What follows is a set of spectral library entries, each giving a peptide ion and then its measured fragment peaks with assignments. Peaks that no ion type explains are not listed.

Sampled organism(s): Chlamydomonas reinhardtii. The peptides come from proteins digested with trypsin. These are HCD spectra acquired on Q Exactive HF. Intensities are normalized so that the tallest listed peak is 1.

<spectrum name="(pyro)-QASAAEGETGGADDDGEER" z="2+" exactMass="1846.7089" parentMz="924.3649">
<productMz>201.087 258.108 270.108 304.161 313.150 323.133 341.145 384.186 412.181 490.227 541.221 598.246 605.249 720.275 835.297 906.327 963.362 1020.379 1121.432 1289.470 1307.501 1436.529</productMz>
<rel>0.18 0.16 0.18 0.22 0.26 0.34 1.00 0.09 0.64 0.42 0.17 0.14 0.23 0.31 0.28 0.16 0.37 0.74 0.72 0.16 0.58 0.17</rel>
<assignment>"internal AE" "internal AEG" "b_3" "y_2" "a_4" "b_4-H2O" "b_4" "a_5" "b_5" "y_4" "b_6" "b_7" "y_5" "y_6" "y_7" "y_8" "y_9" "y_10" "y_11" "y_13-H2O" "y_13" "y_14"</assignment>
</spectrum>
How sure: near certain, 99%

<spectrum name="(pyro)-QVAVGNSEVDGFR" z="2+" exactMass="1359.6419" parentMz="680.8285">
<productMz>157.098 158.093 171.112 172.072 175.120 183.115 202.083 211.109 254.150 271.142 282.144 322.188 353.217 362.178 379.208 381.213 438.236 453.212 477.211 482.214 494.234 593.303 639.311 704.340 722.346 791.362 809.376 906.390 923.420 962.428 963.417 980.441 1062.483 1079.509</productMz>
<rel>0.01 0.02 0.04 0.02 0.12 0.03 0.02 0.03 0.04 0.02 0.19 0.02 0.19 0.04 0.42 0.09 0.03 0.02 0.03 0.02 0.13 0.15 0.02 0.02 0.13 0.02 0.22 0.05 0.16 0.08 0.26 1.00 0.02 0.04</rel>
<assignment>"internal VG" "y_1-NH3" "internal VA" "internal GN" "y_1" "a_2" "internal NS" "b_2" "a_3" "internal VGN" "b_3" "y_2" "a_4" "y_3-NH3" "y_3" "b_4" "b_5" "y_8-H2O²⁺" "y_4-NH3" "y_9-NH3²⁺" "y_4" "y_5" "b_7" "y_6-H2O" "y_6" "y_7-H2O" "y_7" "y_8-NH3" "y_8" "y_9-H2O" "y_9-NH3" "y_9" "y_10-NH3" "y_10"</assignment>
</spectrum>
How sure: near certain, 99%

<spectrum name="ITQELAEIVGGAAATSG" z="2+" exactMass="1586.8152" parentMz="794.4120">
<productMz>163.071 186.087 214.118 215.139 226.118 244.130 257.124 264.118 314.171 325.187 359.155 472.238 585.321 656.361 672.319 767.389 768.380 785.405 898.486 1111.584</productMz>
<rel>0.69 0.36 0.31 0.33 0.41 0.27 0.42 0.55 0.38 0.54 0.43 0.97 0.38 0.53 0.48 0.40 0.35 1.00 0.66 0.32</rel>
<assignment>"y_2" "internal GGA" "internal VGG" "b_2" "internal AAT-H2O" "internal AAT" "internal GGAA" "y_3" "internal ELA" "b_3-H2O" "internal TQE" "b_4" "b_5" "b_6" "y_9-H2O" "b_7-H2O" "b_7-NH3" "b_7" "b_8" "b_11"</assignment>
</spectrum>
How sure: near certain, 99%

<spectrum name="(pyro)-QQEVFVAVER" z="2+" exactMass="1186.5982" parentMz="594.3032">
<productMz>158.092 175.119 212.103 240.098 304.161 352.111 369.140 403.227 468.208 474.264 573.337 720.402</productMz>
<rel>0.11 0.61 0.09 0.65 0.15 0.14 0.74 0.13 0.40 0.50 0.45 1.00</rel>
<assignment>"y_1-NH3" "y_1" "a_2" "b_2" "y_2" "b_3-NH3" "b_3" "y_3" "b_4" "y_4" "y_5" "y_6"</assignment>
</spectrum>
How sure: near certain, 99%

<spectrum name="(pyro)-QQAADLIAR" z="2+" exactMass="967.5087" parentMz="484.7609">
<productMz>158.092 175.119 212.103 222.087 223.070 229.131 240.098 246.156 258.109 283.138 294.107 300.155 311.134 359.239 371.191 382.175 472.324 497.197 587.350 658.388 729.424</productMz>
<rel>0.08 0.58 0.23 0.06 0.07 0.12 1.00 0.52 0.24 0.07 0.08 0.05 0.86 0.43 0.06 0.13 0.75 0.17 0.92 0.57 0.67</rel>
<assignment>"y_1-NH3" "y_1" "a_2" "b_2-H2O" "b_2-NH3" "y_2-NH3" "b_2" "y_2" "internal AAD" "a_3" "b_3-NH3" "internal ADL" "b_3" "y_3" "internal AADL" "b_4" "y_4" "b_5" "y_5" "y_6" "y_7"</assignment>
</spectrum>
How sure: near certain, 99%

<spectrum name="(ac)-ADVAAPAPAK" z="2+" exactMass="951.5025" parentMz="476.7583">
<productMz>147.113 218.150 229.081 240.134 297.191 300.155 311.170 315.202 328.150 337.188 386.239 399.187 483.292 554.330 625.366</productMz>
<rel>0.08 0.06 0.35 0.10 0.07 0.26 0.07 1.00 0.42 0.10 0.08 0.14 0.61 0.36 0.71</rel>
<assignment>"y_1" "y_2" "b_2" "internal AAP" "y_3-H2O" "a_3" "internal AAPA" "y_3" "b_3" "internal APAP" "y_4" "b_4" "y_5" "y_6" "y_7"</assignment>
</spectrum>
How sure: near certain, 99%